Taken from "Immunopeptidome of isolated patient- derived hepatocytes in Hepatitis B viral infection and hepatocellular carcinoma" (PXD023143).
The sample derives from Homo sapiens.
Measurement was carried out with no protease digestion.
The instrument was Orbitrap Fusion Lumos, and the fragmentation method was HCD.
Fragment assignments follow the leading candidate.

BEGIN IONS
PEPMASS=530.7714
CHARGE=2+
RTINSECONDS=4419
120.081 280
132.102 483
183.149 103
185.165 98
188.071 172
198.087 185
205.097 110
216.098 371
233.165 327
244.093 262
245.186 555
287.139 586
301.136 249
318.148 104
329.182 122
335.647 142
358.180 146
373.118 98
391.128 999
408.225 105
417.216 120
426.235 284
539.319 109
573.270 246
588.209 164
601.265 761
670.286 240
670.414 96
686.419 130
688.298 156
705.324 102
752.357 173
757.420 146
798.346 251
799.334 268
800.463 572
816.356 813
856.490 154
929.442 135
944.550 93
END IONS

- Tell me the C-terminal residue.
  L/I, leucine or isoleucine.

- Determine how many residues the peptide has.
  Residues: 9.

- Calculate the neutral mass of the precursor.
  1059.528 Da, which is the difference m/z − 1.00728 multiplied by 2.

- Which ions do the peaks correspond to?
  132.102 is y1+, 245.186 is y2+, 670.414 is y6+, 244.093 is b2+, 391.128 is b3+, 601.265 is b5+, 688.298 is b6+, 816.356 is b7+, 929.442 is b8+, 373.118 is b3-H2O+, 670.286 is b6-H2O+, 752.357 is b7-CH4SO+, 798.346 is b7-H2O+, 799.334 is b7-NH3+, 216.098 is a2+, 573.270 is a5+, 329.182 is internal-ISQ, 358.180 is internal-M[Oxidation]PI, 426.235 is internal-PISQ, 539.319 is internal-PISQL

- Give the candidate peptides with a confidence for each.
  NEM[Oxidation]PISQLL
Chance of being right: 99%

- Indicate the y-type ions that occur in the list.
  y1, y2 and y6.

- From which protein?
  T-cell immunoglobulin and mucin domain-containing protein 4 (TIMD4, Q96H15), residues 308 to 316.

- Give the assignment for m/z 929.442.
  For m/z 929.442, the assignment is b8+: the first 8 residues (NEMPISQL), charge 1+.